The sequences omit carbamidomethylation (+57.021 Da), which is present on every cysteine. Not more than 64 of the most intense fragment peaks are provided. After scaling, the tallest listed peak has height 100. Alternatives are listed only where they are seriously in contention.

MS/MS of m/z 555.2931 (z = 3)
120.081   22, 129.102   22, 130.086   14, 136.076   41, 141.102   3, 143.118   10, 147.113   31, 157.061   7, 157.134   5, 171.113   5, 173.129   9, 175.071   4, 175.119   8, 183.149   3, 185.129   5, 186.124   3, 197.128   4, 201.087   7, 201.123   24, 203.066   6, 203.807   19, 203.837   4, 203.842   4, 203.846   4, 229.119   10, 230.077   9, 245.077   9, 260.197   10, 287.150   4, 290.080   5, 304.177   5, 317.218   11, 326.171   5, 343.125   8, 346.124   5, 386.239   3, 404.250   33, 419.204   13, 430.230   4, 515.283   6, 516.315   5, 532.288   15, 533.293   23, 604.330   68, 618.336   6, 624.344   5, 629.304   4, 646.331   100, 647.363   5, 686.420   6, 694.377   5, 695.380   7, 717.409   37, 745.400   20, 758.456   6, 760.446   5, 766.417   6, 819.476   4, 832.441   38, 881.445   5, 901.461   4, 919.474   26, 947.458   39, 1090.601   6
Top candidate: FRDLNVSDLAESGLK
Estimated confidence: 0.99
Modifications: none
Molecular formula: C72H118N20O25
Calculated monoisotopic mass: 1662.8577 Da
Precursor mass error: -0.1 ppm
Precursor neutral mass: 1662.857 Da
Stretches of unproven order: F1-R2, S7-D8
Peaks accounted for: 147.113 [y1], 260.197 [y2], 317.218 [y3], 404.250 [y4], 533.293 [y5], 604.330 [y6], 717.409 [y7], 919.474 [y9], 304.177 [b2], 419.204 [b3], 532.288 [b4], 646.331 [b5], 745.400 [b6], 947.458 [b8], 129.102 [y1-H2O], 130.086 [y1-NH3], 386.239 [y4-H2O], 515.283 [y5-H2O], 901.461 [y9-H2O], 287.150 [b2-NH3], 629.304 [b5-NH3], 618.336 [a5], 832.441 [precursor²⁺], 143.118 [int. GL-CO], 157.134 [int. LA-CO], 171.113 [int. GL], 175.071 [int. SD-CO], 185.129 [int. LA], 201.087 [int. AE], 201.123 [int. DL-CO], 203.066 [int. SD], 229.119 [int. DL], 120.081 [F immonium]

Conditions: Enzyme used for proteolysis: trypsin. The spectra were recorded on Q Exactive.